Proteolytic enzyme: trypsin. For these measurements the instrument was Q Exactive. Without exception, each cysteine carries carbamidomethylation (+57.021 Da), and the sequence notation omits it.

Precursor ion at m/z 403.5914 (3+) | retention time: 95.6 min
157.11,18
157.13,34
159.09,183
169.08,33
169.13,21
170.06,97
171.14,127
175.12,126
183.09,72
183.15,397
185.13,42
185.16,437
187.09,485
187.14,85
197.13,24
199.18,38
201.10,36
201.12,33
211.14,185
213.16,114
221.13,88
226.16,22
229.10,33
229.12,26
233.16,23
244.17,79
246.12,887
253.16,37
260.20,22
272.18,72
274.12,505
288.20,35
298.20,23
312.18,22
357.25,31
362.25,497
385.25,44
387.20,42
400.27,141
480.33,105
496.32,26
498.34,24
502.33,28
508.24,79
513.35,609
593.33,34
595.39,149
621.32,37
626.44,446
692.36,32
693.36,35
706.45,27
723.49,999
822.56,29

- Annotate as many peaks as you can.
  244.17 = y2; 400.27 = y3; 513.35 = y4; 626.44 = y5; 723.49 = y6; 362.25 = y6 2+; 822.56 = y7; 274.12 = b2; 387.20 = b3; 226.16 = y2-H2O; 496.32 = y4-NH3; 246.12 = a2; 169.13 = int. VP-CO; 183.15 = int. PL-CO; 185.16 = int. IV-CO; 197.13 = int. VP; 211.14 = int. PL; 213.16 = int. IV; 480.33 = int. PLIR; 159.09 = W immonium

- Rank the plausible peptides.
  SWIVPLIRPK
Certainty: 99%

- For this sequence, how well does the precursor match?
  The error is +6.8 ppm relative to the theoretical m/z of 403.5886.

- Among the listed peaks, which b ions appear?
  b2 and b3.